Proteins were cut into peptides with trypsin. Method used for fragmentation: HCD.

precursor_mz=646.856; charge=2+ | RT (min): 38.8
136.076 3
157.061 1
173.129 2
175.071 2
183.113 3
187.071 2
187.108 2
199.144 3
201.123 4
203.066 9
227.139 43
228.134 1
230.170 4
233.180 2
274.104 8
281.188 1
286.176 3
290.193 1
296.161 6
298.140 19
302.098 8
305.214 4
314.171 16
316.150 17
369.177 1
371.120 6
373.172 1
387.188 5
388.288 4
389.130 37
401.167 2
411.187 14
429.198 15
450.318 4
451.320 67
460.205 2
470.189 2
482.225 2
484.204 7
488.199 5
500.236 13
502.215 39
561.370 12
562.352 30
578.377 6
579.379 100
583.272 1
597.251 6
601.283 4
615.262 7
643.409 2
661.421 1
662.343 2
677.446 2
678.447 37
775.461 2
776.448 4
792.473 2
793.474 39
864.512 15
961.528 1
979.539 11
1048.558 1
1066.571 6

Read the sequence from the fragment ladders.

The uncharged mass of the precursor at m/z 646.856 (2+) is 1291.697 Da.

Reading from the C-terminal end, the y series starts at water plus a proton (19.018):
y1 451.320: +432.302 = K(+304.21)
y2 579.379: +128.059 = Q
y3 678.447: +99.068 = V
y4 793.474: +115.027 = D
y5 864.512: +71.038 = A
y6 979.539: +115.027 = D
y7 1066.571: +87.032 = S
Last y ion to MH+: 226.13 = a gap, not read here

The b series is read from the N-terminus and starts from a proton (1.007):
b? 227.139: +226.132 = a gap, not read here
b? 314.171: +87.032 = S
b? 429.198: +115.027 = D
b? 500.236: +71.038 = A
b? 615.262: +115.026 = D
Gap between the last b ion and the whole peptide (MH+, less water): 659.43 = a gap, not read here

Sequence with mass gaps: [226.132 Da]SDADVQK(+304.21).

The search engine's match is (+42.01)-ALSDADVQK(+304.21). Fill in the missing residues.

226.132 = (+42.01)-AL (calculated 226.132)
The whole peptide comes to 1291.694 Da, against 1291.697 measured.

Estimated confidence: confident
Explained peaks:
579.379  y2+
451.320  y1+
227.139  b2+
793.474  y4+
389.130  int. SDAD
678.447  y3+
562.352  y2-NH3+
298.140  int. LSD-H2O
316.150  int. LSD
314.171  b3+
429.198  b4+
864.512  y5+
411.187  b4-H2O+
500.236  b5+
561.370  y2-H2O+
979.539  y6+
203.066  int. SD
274.104  int. SDA
302.098  int. DAD
615.262  b6+
597.251  b6-H2O+
1066.571  y7+
296.161  b3-H2O+
387.188  int. LSDA
201.123  int. LS
305.214  cleaved tag
776.448  y4-NH3+
183.113  int. LS-H2O
286.176  a3+
199.144  a2+
187.071  int. DA
401.167  int. DADV
175.071  int. SD-CO
775.461  y4-H2O+
173.129  int. LS-CO
482.225  b5-H2O+
1048.558  y7-H2O+
661.421  y3-NH3+
228.134  int. VQ
961.528  y6-H2O+